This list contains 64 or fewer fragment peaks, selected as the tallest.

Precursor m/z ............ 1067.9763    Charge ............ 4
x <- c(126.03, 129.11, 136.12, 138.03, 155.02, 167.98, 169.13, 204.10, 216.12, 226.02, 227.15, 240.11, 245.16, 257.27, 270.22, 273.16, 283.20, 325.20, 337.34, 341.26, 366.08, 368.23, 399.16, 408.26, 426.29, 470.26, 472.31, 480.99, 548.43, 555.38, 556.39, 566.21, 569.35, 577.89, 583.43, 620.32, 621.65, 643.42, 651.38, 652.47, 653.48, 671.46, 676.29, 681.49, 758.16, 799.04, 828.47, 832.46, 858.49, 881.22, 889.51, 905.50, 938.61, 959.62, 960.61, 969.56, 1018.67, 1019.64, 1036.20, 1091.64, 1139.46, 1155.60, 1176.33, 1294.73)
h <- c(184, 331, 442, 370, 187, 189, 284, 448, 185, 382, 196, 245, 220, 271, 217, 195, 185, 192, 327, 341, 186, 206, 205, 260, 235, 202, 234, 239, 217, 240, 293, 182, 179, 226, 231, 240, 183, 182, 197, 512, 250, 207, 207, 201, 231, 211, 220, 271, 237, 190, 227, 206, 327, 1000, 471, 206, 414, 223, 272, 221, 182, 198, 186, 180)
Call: no peptide assigned
Neutral mass: 4267.876 Da

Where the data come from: The origin of the sample is Mus musculus. Source instrument: Orbitrap Fusion Lumos. Fragment tolerance: 0.5 m/z.